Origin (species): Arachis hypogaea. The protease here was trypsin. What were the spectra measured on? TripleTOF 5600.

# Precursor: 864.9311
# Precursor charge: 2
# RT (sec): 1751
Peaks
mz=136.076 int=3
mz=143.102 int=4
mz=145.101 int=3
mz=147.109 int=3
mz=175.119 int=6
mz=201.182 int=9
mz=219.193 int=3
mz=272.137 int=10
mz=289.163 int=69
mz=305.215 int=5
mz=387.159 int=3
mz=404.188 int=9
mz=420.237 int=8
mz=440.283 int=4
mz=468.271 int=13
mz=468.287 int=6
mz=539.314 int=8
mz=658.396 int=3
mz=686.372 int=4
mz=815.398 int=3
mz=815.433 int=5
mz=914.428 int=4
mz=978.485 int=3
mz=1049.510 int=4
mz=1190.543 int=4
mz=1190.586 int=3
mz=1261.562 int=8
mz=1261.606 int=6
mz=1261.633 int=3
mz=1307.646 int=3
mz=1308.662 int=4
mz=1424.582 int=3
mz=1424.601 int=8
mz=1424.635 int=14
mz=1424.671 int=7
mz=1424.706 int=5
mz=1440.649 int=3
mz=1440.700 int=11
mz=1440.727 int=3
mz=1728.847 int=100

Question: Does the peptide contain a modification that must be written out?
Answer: Yes. Modification(s): an iTRAQ 8-plex tag on the N-terminus and deamidation on N9.

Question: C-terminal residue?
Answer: Arginine (R)

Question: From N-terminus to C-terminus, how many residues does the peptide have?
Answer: The peptide has 11 residues.

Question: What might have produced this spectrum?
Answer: [+304.2054]-YAFEYAYLN[+0.9840]NR (99%)

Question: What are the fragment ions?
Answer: 175.12 [y1]; 289.16 [y2]; 404.19 [y3]; 914.43 [y7]; 1190.54 [y9]; 1261.61 [y10]; 468.27 [b1]; 539.31 [b2]; 686.37 [b3]; 815.43 [b4]; 978.49 [b5]; 1049.51 [b6]; 1440.70 [b9]; 272.14 [y2-NH3]; 387.16 [y3-NH3]; 1307.65 [b8-H2O]; 440.28 [a1]; 658.40 [a3]; 1728.85 [precursor]; 136.08 [imm. Y]

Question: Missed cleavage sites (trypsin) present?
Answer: Zero missed sites.

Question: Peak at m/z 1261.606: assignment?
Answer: You are looking at y10 at m/z 1261.606, which corresponds to the last 10 residues (AFEYAYLNNR), charge 1+.

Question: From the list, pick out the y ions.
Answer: y1, y2, y3, y7, y9 and y10.

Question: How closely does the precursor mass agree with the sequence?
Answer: The error is +0.8 ppm relative to the theoretical m/z of 864.9304.